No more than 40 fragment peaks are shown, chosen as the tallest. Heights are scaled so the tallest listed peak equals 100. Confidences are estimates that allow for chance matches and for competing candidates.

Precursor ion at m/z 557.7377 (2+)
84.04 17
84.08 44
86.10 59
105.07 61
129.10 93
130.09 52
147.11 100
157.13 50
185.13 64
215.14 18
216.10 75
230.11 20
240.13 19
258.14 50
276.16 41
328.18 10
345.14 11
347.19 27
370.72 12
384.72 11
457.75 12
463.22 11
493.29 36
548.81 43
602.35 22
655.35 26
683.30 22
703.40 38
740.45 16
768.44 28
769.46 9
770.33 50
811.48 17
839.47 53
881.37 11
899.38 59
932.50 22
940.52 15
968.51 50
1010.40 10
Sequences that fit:
1) SQESGYYDR(+10) (prob. 0.99)
Precursor error: +0.5 ppm
Intensity explained: 24%
Order taken from the database: S1-Q2, G5-Y6, Y7-D8
Annotated peaks: 185.13 -> y1 | 463.22 -> y3 | 683.30 -> y5 | 770.33 -> y6 | 899.38 -> y7 | 216.10 -> b2 | 345.14 -> b3 | 881.37 -> y7-H2O | 1010.40 -> y8-NH3 | 84.04 -> Imm-E-H2O

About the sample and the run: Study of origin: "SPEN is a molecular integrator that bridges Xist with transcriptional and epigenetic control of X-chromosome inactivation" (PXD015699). Sample species: Mus musculus. The sample: material: nuclear extract; extract: GFP-trap immunoprecipitate. Digest: trypsin. Instrument = Q Exactive HF-X; fragmentation = HCD.